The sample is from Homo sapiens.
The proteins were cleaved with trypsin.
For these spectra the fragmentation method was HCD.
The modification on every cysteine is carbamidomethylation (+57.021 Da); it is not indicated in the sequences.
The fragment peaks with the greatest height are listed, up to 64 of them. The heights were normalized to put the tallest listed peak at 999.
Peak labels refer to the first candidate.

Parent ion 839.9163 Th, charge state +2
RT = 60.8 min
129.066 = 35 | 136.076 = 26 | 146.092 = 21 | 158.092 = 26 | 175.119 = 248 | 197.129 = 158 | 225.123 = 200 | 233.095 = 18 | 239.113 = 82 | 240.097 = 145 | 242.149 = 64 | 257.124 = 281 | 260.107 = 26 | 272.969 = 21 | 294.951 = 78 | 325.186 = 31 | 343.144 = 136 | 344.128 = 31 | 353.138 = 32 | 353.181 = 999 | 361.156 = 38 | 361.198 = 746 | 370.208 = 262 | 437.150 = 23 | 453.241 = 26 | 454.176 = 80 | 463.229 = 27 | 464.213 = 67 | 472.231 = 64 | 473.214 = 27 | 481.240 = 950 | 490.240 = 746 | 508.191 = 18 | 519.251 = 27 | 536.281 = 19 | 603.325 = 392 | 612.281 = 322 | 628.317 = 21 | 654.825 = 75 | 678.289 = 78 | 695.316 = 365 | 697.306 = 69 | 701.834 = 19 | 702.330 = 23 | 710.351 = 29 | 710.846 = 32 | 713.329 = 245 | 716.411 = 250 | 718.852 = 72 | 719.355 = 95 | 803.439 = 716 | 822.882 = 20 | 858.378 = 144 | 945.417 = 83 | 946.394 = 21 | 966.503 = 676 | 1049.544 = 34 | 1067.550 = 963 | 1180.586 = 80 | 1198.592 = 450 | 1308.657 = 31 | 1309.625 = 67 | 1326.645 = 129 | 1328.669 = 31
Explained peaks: 175.12 is y1 +R, 361.20 is y2 +W, 490.24 is y3 +E, 603.33 is y4 +I, 716.41 is y5 +L, 803.44 is y6 +S, 966.50 is y7 +Y, 1067.55 is y8 +T, 1198.59 is y9 +M, 1326.65 is y10 +Q, 225.12 is b2 +[-17.0265]-QL, 353.18 is b3 +Q, 481.24 is b4 +Q, 612.28 is b5 +M, 713.33 is b6 +T, 158.09 is y1-NH3, 472.23 is y3-H2O, 473.21 is y3-NH3, 1049.54 is y8-H2O, 1180.59 is y9-H2O, 1309.63 is y10-NH3, 654.83 is y10-H2O^2, 718.85 is y11-H2O^2, 463.23 is b4-H2O, 464.21 is b4-NH3, 695.32 is b6-H2O, 858.38 is b7-H2O, 945.42 is b8-H2O, 946.39 is b8-NH3, 197.13 is a2, 325.19 is a3, 453.24 is a4, 233.10 is internal MT, 242.15 is internal LQ, 257.12 is internal QQ, 260.11 is internal QM, 343.14 is internal QMT-H2O, 361.16 is internal QMT, 370.21 is internal LQQ, 136.08 is immonium Y, 719.36 is y11-H2O^2+i
ID: [-17.0265]-QLQQMTYSLIEWR, probability 99%
Calculated monoisotopic mass: 1677.8185 Da
Error: -0.3 ppm
From protein: Dedicator of cytokinesis protein 5 (DOCK5, Q9H7D0)
Residues: 116-128
Residues the ladder does not order: Q1-L2